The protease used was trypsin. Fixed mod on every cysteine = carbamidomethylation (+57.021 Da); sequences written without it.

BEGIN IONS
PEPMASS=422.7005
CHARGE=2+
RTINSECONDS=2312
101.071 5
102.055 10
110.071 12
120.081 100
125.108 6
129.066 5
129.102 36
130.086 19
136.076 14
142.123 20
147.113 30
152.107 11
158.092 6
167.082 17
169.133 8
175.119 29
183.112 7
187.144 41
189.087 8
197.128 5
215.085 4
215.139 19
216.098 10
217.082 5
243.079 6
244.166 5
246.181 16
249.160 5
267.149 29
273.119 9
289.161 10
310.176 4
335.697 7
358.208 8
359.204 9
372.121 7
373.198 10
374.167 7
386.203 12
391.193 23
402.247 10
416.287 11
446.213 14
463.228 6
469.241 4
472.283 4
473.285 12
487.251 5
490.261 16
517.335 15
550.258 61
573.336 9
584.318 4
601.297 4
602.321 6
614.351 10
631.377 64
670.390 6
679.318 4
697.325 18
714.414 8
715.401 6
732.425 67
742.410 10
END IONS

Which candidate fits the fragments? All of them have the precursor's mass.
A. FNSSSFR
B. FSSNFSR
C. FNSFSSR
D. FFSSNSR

It is D, FFSSNSR. Ion types: b and y; matched: 2 for A, 2 for B, 2 for C and 4 for D.

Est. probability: 95%
Ion assignments:
* 120.081 = Imm-F
* 158.092 = y1-17
* 175.119 = y1
* 267.149 = a2
* 463.228 = y4
* 550.258 = y5
* 679.318 = y6-18
* 697.325 = y6